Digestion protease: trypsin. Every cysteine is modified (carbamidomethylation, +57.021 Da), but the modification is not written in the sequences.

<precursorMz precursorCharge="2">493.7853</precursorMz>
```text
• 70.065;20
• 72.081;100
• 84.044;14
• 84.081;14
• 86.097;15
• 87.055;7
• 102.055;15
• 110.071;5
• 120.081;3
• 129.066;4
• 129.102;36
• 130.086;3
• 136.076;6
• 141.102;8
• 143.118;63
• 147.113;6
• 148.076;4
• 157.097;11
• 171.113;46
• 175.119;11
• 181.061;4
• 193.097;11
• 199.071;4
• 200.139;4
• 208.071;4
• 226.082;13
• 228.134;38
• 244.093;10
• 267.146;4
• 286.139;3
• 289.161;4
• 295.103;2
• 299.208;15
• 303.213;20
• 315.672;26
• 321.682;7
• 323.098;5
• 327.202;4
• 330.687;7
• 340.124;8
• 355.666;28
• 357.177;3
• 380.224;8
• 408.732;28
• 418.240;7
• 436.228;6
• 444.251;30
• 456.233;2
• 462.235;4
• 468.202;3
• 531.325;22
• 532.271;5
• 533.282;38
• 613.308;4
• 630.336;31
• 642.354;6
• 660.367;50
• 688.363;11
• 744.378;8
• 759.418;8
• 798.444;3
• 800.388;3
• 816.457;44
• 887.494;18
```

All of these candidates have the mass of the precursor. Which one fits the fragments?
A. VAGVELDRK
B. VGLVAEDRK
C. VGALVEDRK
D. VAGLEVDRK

Choice A, VAGVELDRK.

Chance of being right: 0.99
Identified fragments:
- imm. V, 72.081
- imm. E-H2O, 84.044
- imm. K-NH3, 84.081
- imm. L/I, 86.097
- imm. E, 102.055
- int(AG), 129.066
- y1-H2O, 129.102
- y1-NH3, 130.086
- a2, 143.118
- y1, 147.113
- int(GV), 157.097
- b2, 171.113
- a3, 200.139
- b3, 228.134
- int(GVE), 286.139
- a4, 299.208
- y2, 303.213
- y5-H2O(2+), 321.682
- b4, 327.202
- y5(2+), 330.687
- int(AGVE), 357.177
- y6(2+), 380.224
- y7(2+), 408.732
- y3, 418.240
- y8(2+), 444.251
- y4, 531.325
- y5-H2O, 642.354
- y5, 660.367
- y7-H2O, 798.444
- y7, 816.457
- y8, 887.494